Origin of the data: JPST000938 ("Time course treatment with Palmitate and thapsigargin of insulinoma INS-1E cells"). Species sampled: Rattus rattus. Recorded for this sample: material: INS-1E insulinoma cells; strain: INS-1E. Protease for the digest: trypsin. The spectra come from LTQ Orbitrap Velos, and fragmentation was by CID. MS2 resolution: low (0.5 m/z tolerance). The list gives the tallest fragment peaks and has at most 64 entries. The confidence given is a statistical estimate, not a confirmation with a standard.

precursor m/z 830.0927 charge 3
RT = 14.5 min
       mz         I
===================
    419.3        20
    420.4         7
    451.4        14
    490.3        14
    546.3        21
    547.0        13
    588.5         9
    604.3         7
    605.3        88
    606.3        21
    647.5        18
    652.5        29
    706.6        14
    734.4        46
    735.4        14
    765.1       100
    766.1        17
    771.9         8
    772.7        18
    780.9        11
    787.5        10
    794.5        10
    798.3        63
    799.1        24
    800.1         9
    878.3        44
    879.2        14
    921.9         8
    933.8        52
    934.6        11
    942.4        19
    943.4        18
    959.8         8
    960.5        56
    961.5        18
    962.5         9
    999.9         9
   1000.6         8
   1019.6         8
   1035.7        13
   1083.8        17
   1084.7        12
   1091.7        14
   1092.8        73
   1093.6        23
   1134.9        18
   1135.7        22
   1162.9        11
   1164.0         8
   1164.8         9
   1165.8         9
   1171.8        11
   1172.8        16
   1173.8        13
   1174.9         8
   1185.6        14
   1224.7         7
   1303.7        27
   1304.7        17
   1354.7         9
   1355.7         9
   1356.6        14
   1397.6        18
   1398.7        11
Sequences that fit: {"(itraq8)-NADEPEPQPDC(cam)QRPVK(itraq8)": "99%"}
Elemental formula: C91[13C]14H170N30[15N]2O35S; Monoisotopic mass: 2487.2637 Da; Error: -3.0 ppm; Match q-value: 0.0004; Neutral mass: 2487.256 Da; Order not shown by the fragments: P5-E6, P7-Q8, C11-R13, P14-V15
What each peak is: 765.1 [y10 2+]; 605.3 [b3]; 960.5 [b6]; 734.4 [b4]; 878.3 [y12 2+]; 652.5 [y8 2+]; 1303.7 [y8]; 606.3 [b3 M+1]; 546.3 [y6 2+]; 419.3 [b1]; 942.4 [b6-H2O or y13 2+]; 1397.6 [b10]; 961.5 [b6 M+1]; 647.5 [y3]; 1304.7 [y8 M+1]; 490.3 [b2]; 451.4 [y1]; 735.4 [b4 M+1]; 1185.6 [b8]; 1091.7 [y6]; 1035.7 [y15 2+]; 1398.7 [b10 M+1]; 1019.6 [b15 2+]; 921.9 [b13 2+]; 420.4 [b1 M+1]; 604.3 [y7 2+]